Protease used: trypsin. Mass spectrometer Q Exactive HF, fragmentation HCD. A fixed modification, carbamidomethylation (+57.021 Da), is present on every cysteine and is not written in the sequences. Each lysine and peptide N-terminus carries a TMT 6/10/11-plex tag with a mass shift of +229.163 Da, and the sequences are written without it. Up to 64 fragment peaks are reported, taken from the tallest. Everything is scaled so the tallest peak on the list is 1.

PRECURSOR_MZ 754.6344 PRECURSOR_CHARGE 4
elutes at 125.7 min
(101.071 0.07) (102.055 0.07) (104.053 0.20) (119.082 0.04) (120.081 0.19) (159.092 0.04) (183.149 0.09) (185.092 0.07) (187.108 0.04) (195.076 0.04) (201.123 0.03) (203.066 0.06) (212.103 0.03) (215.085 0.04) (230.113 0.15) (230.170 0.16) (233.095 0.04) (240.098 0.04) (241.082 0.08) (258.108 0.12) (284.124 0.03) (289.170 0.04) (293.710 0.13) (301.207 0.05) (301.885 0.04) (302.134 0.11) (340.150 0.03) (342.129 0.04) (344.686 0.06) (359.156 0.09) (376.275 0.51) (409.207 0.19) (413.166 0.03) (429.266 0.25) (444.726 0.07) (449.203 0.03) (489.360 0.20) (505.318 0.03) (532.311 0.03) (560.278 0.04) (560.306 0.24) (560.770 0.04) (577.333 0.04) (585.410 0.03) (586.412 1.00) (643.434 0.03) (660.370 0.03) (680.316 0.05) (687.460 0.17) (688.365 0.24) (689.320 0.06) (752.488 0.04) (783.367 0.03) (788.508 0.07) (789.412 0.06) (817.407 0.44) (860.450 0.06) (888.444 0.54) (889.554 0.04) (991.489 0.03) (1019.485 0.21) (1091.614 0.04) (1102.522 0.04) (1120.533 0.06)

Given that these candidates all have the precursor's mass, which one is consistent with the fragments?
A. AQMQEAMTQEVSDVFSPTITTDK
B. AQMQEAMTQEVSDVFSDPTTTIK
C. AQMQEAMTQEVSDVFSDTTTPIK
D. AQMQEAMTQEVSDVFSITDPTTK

C, that is, AQMQEAMTQEVSDVFSDTTTPIK.

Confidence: confident
Explained peaks: {"101.071": "imm(Q)", "102.055": "imm(E)", "104.053": "imm(M)", "120.081": "imm(F)", "187.108": "VS internal", "203.066": "SD internal", "212.103": "TQ-H2O internal", "215.085": "MT-H2O internal", "230.113": "TQ internal", "230.170": "whole tag", "233.095": "MT internal", "240.098": "QE-H2O internal", "258.108": "QE internal", "284.124": "VSD-H2O internal", "293.710": "y3^2", "301.207": "b1", "302.134": "VSD internal", "359.156": "TQE internal", "376.275": "y1", "429.266": "b2", "449.203": "SDVF internal", "489.360": "y2", "532.311": "a3", "560.306": "b3", "586.412": "y3", "660.370": "y10-H2O^2", "687.460": "y4", "688.365": "b4", "788.508": "y5", "789.412": "a5", "817.407": "b5", "860.450": "a6", "888.444": "b6", "889.554": "y6", "991.489": "a7", "1019.485": "b7", "1091.614": "y8", "1102.522": "b8-H2O", "1120.533": "b8"}